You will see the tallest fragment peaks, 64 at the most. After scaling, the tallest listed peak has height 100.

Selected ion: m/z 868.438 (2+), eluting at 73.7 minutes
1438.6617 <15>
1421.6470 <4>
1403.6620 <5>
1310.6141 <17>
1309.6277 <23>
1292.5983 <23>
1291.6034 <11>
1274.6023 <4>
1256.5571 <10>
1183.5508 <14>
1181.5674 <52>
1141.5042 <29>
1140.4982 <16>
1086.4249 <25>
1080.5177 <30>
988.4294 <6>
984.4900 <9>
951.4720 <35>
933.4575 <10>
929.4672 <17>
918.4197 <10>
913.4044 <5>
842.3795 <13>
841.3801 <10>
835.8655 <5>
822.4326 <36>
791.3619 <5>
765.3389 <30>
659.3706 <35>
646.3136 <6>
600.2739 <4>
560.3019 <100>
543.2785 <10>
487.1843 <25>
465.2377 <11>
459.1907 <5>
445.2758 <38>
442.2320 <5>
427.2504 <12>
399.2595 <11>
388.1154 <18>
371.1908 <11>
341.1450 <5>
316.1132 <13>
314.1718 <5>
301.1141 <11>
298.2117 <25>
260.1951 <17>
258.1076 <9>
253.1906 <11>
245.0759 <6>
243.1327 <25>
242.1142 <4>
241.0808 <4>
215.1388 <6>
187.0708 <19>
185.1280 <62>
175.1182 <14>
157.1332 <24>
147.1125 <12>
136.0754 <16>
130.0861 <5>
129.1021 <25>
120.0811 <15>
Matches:
1) IALEQTEEYVN[+0.9840]GQLK	very high
PTMs: deamidation on N11
Chemical formula: C76H122N18O28
Intensity explained: 65%
Protein match: U6 snRNA-associated Sm-like protein LSm6 (LSM6, P62312)
Protein positions: 43-57
Protein's organism: Homo sapiens
Order not fixed by the main ion series: I1-A2, G12-Q13
Assigned peaks: y1 (147.1125), y2 (260.1951), y4 (445.2758), y5 (560.3019), y6 (659.3706), y7 (822.4326), y8 (951.4720), y9 (1080.5177), y10 (1181.5674), y11 (1309.6277), y12 (1438.6617), b2 (185.1280), b3 (298.2117), b4 (427.2504), b11 (1291.6034), y1-H2O (129.1021), y1-NH3 (130.0861), y5-NH3 (543.2785), y8-H2O (933.4575), y11-NH3 (1292.5983), y11-H2O++ (646.3136), y12-NH3 (1421.6470), a2 (157.1332), a4 (399.2595), int LE-CO (215.1388), int LE (243.1327), int EQ (258.1076), int N[+0.9840]GQ (301.1141), int ALE (314.1718), int LEQ (371.1908), int ALEQ (442.2320), immonium Y (136.0754)

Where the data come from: Derived from Homo sapiens. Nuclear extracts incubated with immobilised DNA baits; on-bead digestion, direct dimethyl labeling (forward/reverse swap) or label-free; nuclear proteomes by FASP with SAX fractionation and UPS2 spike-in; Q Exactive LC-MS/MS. Conditions of this sample: strain: K562; treatment: none (nuclear proteome); extract: nuclear extract, FASP digest; method: label-free, SAX fractionation; fraction: SAX pH 3. The data were collected using HCD fragmentation.